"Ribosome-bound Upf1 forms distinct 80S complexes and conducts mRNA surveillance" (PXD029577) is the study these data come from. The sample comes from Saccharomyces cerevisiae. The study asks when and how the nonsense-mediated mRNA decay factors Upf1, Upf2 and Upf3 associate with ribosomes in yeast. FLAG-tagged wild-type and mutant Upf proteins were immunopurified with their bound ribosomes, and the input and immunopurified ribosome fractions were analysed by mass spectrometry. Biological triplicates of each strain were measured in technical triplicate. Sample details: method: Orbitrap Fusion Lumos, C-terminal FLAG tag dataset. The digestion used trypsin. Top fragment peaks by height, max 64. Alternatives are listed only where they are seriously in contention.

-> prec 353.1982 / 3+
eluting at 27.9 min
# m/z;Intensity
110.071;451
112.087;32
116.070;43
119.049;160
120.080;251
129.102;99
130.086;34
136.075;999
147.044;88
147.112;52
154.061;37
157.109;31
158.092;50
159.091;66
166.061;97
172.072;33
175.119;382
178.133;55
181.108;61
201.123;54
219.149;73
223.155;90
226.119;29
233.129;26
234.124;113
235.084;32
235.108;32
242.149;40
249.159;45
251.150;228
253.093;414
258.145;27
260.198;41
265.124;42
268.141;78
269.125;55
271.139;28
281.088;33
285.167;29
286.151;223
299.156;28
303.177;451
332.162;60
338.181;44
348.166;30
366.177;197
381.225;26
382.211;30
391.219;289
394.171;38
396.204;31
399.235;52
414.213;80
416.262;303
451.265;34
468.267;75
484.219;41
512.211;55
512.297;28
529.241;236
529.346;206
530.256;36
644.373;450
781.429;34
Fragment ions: 175.119: y1; 303.177: y2; 416.262: y3; 529.346: y4; 644.373: y5; 781.429: y6; 391.219: y6^2; 414.213: b3; 529.241: b4; 265.124: b4^2; 157.109: y1-H2O; 158.092: y1-NH3; 285.167: y2-H2O; 286.151: y2-NH3; 399.235: y3-NH3; 382.211: y6-H2O^2; 396.204: b3-H2O; 249.159: a2; 223.155: int(LH-CO); 242.149: int(LQ); 251.150: int(LH); 253.093: int(HD); 366.177: int(LHD); 110.071: imm H; 112.087: imm R-NH3; 136.075: imm Y
Best match: YLHDILQR (prob. 99%)
Formula: C48H76N14O13 | Explained intensity: 71% | Protein's organism: Saccharomyces cerevisiae | Observed mass: 1056.573 Da | Order not shown by the fragments: Y1-L2